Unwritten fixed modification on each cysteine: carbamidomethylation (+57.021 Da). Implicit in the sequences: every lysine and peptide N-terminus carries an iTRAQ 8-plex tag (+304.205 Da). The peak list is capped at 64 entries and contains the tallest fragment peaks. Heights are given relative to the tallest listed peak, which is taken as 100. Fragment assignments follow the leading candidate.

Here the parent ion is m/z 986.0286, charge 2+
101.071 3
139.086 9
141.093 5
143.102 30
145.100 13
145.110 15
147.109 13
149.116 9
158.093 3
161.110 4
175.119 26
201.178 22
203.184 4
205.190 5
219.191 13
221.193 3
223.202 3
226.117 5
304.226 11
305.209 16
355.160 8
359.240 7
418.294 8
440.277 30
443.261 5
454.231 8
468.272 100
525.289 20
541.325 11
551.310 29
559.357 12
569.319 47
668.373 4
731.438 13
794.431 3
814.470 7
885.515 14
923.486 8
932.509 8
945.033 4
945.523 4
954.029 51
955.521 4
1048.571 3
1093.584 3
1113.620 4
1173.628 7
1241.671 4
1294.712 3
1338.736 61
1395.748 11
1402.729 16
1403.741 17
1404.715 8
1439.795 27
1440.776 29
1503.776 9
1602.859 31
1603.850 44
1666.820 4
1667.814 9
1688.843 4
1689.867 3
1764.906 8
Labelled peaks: 175.119 (y1), 359.240 (y3), 559.357 (y5), 731.438 (y7), 1048.571 (y10), 1402.729 (y13), 1503.776 (y14), 468.272 (b1), 569.319 (b2), 794.431 (b4), 923.486 (b5), 1093.584 (b7), 158.093 (y1-NH3), 443.261 (y4-NH3), 814.470 (y8-CH4SO), 885.515 (y9-CH4SO), 1113.620 (y11-CH4SO), 1241.671 (y12-CH4SO), 1338.736 (y13-CH4SO), 551.310 (b2-H2O), 1666.820 (b13-NH3), 440.277 (a1), 541.325 (a2), 954.029 (prec-CH4SO^2), 355.160 (internal PQE), 454.231 (internal PQEV), 101.071 (imm. Q), 305.209 (cleaved tag), 1403.741 (y13+i)
Possible sequences: {"YTPQEVAM[+15.9949]ATVTALR": "99%"}
PTMs: oxidation on M8
Formula: C79[13C]7H143N22[15N]O27S
Bond coverage: 9 of 14
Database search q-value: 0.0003
Protein: Fructose-bisphosphate aldolase (A0A161BXA8)
Location: 244-258
Species: Ctenopharyngodon idella

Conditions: Digested with trypsin. The mass spectrometer was Q Exactive.